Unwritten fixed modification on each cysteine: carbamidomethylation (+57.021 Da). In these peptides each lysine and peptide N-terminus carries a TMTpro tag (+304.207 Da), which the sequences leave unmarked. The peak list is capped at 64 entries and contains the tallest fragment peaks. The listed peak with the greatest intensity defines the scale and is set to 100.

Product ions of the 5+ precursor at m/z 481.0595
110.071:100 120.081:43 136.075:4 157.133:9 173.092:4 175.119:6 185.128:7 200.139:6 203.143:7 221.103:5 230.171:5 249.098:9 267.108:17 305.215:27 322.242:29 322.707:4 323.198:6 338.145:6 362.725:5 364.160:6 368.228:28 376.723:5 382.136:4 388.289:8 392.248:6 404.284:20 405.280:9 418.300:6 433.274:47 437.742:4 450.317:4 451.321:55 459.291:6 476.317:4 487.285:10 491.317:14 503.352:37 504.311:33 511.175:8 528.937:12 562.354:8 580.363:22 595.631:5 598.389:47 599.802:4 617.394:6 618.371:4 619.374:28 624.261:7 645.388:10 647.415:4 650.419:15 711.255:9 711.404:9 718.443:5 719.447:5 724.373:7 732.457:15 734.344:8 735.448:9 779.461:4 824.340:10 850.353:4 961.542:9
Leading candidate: QALAEHEDELPEHFK
ID confidence: almost certain
Modifications: only the fixed ones
Elemental formula: C95[13C]14H167N23[15N]4O33
Explained intensity: 59%
Bond coverage: 10 of 14
Observed mass: 2400.261 Da
Order not fixed by the main ion series: A4-E5, E7-D8, E9-L10, P11-E12
Ion assignments: 110.071 immonium H, 120.081 immonium F, 157.133 int. AL-CO, 185.128 int. AL, 249.098 int. EH-H2O, 267.108 int. EH, 305.215 cleaved tag, 338.145 int. AEH, 364.160 int. PEH, 368.228 y3^2, 382.136 int. HED, 405.280 a1, 433.274 b1, 451.321 y1, 476.317 a2, 487.285 b2-NH3, 504.311 b2, 511.175 int. EHED, 528.937 y10^3, 595.631 y12^3, 598.389 y2, 599.802 b8^2, 617.394 b3, 724.373 y9^2, 735.448 y3, 961.542 y5

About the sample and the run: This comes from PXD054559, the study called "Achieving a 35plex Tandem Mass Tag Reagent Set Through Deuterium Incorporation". Organism of origin: Homo sapiens. Experimental condition: material: cells. Proteolysis: trypsin. Dissociation method: HCD.